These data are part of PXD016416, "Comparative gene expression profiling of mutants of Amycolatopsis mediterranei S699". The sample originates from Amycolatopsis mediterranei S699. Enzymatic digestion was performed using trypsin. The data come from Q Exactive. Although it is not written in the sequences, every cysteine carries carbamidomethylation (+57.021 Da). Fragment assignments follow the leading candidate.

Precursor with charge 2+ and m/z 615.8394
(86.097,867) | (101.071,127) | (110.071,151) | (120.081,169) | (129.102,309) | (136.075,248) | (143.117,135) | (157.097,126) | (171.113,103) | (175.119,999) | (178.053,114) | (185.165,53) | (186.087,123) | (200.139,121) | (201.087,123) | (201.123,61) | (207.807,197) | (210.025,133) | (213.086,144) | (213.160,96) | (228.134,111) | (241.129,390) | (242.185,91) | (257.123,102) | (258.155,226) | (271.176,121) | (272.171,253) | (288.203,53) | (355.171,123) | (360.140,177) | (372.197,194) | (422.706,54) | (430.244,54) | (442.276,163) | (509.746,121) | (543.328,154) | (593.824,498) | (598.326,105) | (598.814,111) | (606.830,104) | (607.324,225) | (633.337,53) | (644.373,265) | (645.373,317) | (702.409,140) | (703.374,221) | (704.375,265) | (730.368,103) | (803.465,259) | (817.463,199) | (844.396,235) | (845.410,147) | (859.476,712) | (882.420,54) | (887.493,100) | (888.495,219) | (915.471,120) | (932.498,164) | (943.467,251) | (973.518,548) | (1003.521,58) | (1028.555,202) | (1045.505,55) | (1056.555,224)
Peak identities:
86.10 imm(L/I)
120.08 imm(F)
175.12 y1
185.17 int. VI-CO
213.16 int. VI
241.13 b2-NH3
258.16 b2
271.18 y2-NH3
288.20 y2
355.17 b3-NH3
372.20 b3
422.71 b7++
430.24 y7++
598.33 y5-NH3
606.83 parent-H2O++
607.32 parent-NH3++
730.37 b6
844.40 b7
859.48 y7
915.47 a8
943.47 b8
973.52 y8
1028.56 a9
1056.56 b9
Candidates: {"TRNPFNNVIR": "confident"}
Chemical formula: C53H87N19O15
Intensity explained: 49%
Bond coverage: 6 of 9
Protein: Chaperone protein DnaK (dnaK, A0A9R0P7W7)
Position in protein: 289-298
Protein's organism: Amycolatopsis mediterranei
Precursor neutral mass: 1229.664 Da
Residues the ladder does not order: T1-R2, P4-N6